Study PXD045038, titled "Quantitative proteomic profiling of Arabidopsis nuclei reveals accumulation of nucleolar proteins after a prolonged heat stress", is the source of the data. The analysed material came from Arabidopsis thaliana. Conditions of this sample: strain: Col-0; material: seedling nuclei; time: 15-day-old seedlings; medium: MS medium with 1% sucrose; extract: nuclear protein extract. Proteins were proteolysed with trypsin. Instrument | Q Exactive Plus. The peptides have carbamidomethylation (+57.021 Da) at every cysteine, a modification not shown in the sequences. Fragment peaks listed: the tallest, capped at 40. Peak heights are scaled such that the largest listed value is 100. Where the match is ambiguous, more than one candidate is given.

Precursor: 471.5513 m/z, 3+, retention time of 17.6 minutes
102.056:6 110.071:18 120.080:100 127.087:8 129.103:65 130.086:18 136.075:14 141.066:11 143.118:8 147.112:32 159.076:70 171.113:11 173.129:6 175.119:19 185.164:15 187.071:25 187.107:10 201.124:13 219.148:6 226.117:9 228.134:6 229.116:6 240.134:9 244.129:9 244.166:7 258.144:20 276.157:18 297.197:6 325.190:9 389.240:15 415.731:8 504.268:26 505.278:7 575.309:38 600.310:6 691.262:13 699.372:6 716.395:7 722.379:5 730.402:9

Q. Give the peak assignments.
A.
m/z 102.056: E immonium
m/z 120.080: F immonium
m/z 129.103: y1-H2O
m/z 130.086: y1-NH3
m/z 147.112: y1
m/z 159.076: a2
m/z 187.071: b2
m/z 244.129: DK internal
m/z 258.144: y2-H2O
m/z 276.157: y2
m/z 389.240: y3
m/z 504.268: y4
m/z 575.309: y5
m/z 691.262: b6
m/z 722.379: y6

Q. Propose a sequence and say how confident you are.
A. DADKM[Oxidation]NFADIEK
Probability correct: 0.99

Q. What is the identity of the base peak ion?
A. The peak at m/z 120.080 is the ion F immonium, which here means the immonium ion of phenylalanine.

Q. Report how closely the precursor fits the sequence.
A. Theoretical m/z 471.5503; mass error +2.2 ppm.

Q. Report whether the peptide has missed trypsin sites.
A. 1 in total, after K4.